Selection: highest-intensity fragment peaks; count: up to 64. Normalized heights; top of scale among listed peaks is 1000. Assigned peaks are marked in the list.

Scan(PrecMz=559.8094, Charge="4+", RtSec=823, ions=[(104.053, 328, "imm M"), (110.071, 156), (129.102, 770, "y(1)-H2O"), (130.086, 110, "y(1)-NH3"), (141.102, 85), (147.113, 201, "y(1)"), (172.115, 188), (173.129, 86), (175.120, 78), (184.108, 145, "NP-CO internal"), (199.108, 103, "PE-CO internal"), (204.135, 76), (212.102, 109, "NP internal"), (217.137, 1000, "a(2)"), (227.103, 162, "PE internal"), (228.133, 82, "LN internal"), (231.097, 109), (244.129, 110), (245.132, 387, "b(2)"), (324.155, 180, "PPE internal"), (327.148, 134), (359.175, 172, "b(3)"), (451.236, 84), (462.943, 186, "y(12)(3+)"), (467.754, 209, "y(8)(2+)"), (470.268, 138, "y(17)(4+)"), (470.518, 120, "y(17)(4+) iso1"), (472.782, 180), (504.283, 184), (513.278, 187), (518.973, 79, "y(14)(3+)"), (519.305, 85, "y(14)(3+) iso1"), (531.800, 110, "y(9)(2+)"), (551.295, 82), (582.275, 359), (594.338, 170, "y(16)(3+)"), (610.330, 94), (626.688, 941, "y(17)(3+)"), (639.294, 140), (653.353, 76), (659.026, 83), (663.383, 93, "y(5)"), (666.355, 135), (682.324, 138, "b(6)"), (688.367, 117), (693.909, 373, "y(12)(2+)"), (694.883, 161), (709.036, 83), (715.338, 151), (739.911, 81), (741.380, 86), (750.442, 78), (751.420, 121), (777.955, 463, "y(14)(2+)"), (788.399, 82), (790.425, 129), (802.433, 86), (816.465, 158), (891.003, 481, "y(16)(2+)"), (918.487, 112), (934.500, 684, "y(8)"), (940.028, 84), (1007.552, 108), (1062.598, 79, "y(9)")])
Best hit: MLNPPEPAPVKKPSSPQYKK [90%]
Modifications: none
Precursor error: -0.0 ppm
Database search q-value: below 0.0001
From protein: ParB-like partition protein (Amuc_0133, B2ULT3)
Species: Akkermansia muciniphila
Neutral mass: 2235.208 Da

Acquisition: Biological source: Akkermansia muciniphila ATCC BAA-835. Experimental condition: strain: MucT (ATCC BAA-835); material: cells; medium: basal medium; treatment: vehicle control; time: 21 h. The sample was digested using trypsin. Spectra were acquired by HCD fragmentation; the instrument was Orbitrap Exploris 480.